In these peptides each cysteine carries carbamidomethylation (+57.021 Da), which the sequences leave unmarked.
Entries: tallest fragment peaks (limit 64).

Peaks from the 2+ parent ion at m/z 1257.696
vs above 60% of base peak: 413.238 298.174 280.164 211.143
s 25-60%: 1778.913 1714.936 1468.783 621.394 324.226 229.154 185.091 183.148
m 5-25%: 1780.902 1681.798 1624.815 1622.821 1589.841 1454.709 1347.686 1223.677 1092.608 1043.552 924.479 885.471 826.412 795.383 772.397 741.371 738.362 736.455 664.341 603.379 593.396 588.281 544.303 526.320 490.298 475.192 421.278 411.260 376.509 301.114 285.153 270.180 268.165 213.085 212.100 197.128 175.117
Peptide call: AAQM[+15.9949]GILALMVHEQLGVPIIPSLP
P(correct): 90%
Calculated mass: 2513.3750 Da | Protein's organism: Phaeodactylum tricornutum | Residues the ladder does not order: A1-G5, L7-A8, M10-L15, G16-V17, P18-I19, P21-S22, L23-P24
Peak annotations: 211.143: y2-H2O | 229.154: y2 | 270.180: internal LGV | 298.174: y3-H2O | 324.226: internal PII | 411.260: internal IIPS | 413.238: y4 | 421.278: internal PIIP | 475.192: b5 | 526.320: y5 | 588.281: b6 | 621.394: y6-H2O | 736.455: y7 | 772.397: b8 | 885.471: b9 | 1622.821: b15 | 1778.913: b17

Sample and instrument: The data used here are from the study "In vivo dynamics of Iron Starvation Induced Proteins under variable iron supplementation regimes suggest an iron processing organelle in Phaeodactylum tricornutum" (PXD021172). Material from Phaeodactylum tricornutum was analysed. Experimental condition: material: cells. Protein cleavage by trypsin. What were the spectra measured on? Q Exactive Plus.